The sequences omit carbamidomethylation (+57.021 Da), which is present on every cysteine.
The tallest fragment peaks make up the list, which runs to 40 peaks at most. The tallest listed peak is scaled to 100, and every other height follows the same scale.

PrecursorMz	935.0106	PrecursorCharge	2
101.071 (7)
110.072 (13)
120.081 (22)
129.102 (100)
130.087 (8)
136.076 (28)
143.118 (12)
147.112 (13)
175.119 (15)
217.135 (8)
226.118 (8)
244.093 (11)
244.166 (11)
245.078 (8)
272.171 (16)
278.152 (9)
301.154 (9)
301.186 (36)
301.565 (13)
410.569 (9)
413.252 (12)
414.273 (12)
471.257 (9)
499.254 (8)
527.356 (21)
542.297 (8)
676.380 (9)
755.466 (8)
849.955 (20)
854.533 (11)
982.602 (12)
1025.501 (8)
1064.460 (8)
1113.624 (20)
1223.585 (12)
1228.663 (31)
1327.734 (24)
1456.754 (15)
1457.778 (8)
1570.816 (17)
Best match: AVKNEVDMQVLDLLGPK
Assignment confidence: 0.99
Alternatives: none
Molecular formula: C82H141N21O26S
Calculated monoisotopic mass: 1868.0077 Da
Share of listed intensity explained: 67%
Cleavages seen: 14 of 16
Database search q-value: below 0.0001
Precursor neutral mass: 1868.007 Da
Order not fixed by the main ion series: A1-V2, L11-D12
Matched peaks: 129.102 is y1-H2O; 301.186 is y3; 1228.663 is y11; 1327.734 is y12; 527.356 is y5; 849.955 is y15++; 1113.624 is y10; 1570.816 is y14; 1456.754 is y13; 147.112 is y1; 982.602 is y9; 143.118 is a2; 413.252 is b4; 414.273 is y4; 244.166 is y2; 244.093 is internal NE; 854.533 is y8; 471.257 is internal VKNE; 130.087 is y1-NH3; 542.297 is b5; 755.466 is y7; 101.071 is immonium Q

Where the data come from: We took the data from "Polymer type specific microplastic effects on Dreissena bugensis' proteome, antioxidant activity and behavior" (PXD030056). This sample is of Dreissena rostriformis bugensis origin. Sample details: material: digestive gland. The proteins were cleaved with trypsin. Instrument used: Q Exactive HF-X.